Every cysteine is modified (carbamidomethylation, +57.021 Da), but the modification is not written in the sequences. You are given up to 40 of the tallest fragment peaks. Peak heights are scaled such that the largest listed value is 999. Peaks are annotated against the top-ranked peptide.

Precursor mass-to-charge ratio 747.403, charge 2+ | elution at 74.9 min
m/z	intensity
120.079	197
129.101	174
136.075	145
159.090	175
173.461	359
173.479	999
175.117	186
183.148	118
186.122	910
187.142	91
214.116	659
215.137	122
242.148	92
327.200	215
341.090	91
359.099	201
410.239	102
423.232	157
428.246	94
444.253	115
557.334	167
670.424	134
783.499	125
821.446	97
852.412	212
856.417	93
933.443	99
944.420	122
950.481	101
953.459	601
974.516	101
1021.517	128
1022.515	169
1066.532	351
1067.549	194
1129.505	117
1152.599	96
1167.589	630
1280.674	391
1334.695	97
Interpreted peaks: imm. F (120.079); y1 (175.117); a2 (186.122); int. IT-CO (187.142); b2 (214.116); int. IT (215.137); b3 (327.200); b4-H2O (410.239); y3 (423.232); b4 (428.246); y7 (852.412); y8 (953.459); y10 (1167.589); y11 (1280.674)
Interpretation: NVITLTSNIDTFR
Assignment confidence: very strong, 99%
Mods: none
Elemental formula: C65H108N18O22
Calculated mass: 1492.7886 Da
Matched intensity: 49%
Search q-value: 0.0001
Species: Labeo rohita
Precursor neutral mass: 1492.791 Da
Residues the ladder does not order: N1-V2, S7-D10, T11-F12

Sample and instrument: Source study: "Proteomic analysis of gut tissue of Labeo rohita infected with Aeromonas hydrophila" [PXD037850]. Sample species: Labeo rohita. Conditions of this sample: material: intestine tissue; treatment: vehicle (PBS injection); time: 48 hours post infection. The enzyme used for digestion was trypsin. Spectra were acquired by HCD fragmentation; the instrument was Orbitrap Fusion.